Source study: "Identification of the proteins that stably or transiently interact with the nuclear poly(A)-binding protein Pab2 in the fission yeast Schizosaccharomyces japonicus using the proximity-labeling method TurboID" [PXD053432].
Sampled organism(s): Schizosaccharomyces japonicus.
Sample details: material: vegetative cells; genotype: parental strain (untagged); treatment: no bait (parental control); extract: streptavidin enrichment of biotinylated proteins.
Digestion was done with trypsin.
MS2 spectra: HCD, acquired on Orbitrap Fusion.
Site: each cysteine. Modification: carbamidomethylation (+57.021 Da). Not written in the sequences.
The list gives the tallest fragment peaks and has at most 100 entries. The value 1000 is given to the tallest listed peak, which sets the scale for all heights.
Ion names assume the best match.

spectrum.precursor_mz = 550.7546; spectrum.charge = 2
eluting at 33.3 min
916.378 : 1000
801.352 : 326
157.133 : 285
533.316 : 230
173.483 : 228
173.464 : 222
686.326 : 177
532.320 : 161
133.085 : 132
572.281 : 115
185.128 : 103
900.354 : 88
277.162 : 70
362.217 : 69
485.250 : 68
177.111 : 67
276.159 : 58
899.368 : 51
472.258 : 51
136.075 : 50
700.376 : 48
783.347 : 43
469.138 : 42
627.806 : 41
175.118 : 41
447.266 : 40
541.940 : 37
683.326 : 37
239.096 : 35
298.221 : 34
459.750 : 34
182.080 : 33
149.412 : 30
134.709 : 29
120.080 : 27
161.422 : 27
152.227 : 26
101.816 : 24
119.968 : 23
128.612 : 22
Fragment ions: y1 +R at 175.118 | y3 +YF at 485.250 | y4 +S at 572.281 | y5 +N at 686.326 | y6 +D at 801.352 | y7 +D at 916.378 | b2 +AL at 185.128 | y6-18 at 783.347 | a2 at 157.133 | imm F at 120.080 | imm Y at 136.075
Peptide matches:
- ALDDNSYFR - 0.99
Molecular formula: C48H69N13O17
Intensity explained: 53%
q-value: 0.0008
Protein's organism: Schizosaccharomyces japonicus
Order taken from the database: A1-L2, Y7-F8